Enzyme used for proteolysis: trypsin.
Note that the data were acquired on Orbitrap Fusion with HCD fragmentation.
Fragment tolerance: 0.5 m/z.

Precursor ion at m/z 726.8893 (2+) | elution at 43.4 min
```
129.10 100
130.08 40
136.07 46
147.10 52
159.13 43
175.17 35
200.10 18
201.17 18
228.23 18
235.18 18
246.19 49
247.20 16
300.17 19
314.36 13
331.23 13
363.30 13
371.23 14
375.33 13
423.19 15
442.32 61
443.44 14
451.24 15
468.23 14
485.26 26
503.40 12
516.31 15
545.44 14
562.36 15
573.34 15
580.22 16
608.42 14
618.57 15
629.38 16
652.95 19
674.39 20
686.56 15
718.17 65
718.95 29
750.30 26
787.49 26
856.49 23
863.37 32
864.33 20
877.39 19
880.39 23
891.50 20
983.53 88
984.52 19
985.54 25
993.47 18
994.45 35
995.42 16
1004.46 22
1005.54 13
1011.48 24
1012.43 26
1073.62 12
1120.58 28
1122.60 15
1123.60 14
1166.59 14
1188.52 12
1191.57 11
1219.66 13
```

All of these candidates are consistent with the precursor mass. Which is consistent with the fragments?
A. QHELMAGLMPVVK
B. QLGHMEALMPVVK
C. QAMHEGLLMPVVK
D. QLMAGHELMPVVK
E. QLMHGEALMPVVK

(C)
The b and y ion matches total 7 for A, 8 for B, 13 for C, 7 for D and 8 for E.

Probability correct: 99%
Marked peaks: 129.10: y1-H2O; 718.17: p-H2O^2+; 442.32: y4; 147.10: y1; 246.19: y2; 994.45: b9-NH3; 863.37: b8-NH3; 750.30: b7-NH3; 985.54: y9; 1011.48: b9; 880.39: b8; 856.49: y8; 864.33: b8-NH3 13C; 228.23: y2-H2O; 200.10: b2; 993.47: b9-H2O; 995.42: b9-NH3 13C; 580.22: b5-NH3; 1122.60: y10; 451.24: b4-NH3; 573.34: y5; 468.23: b4; 443.44: y4 13C; 1123.60: y10 13C; 331.23: b3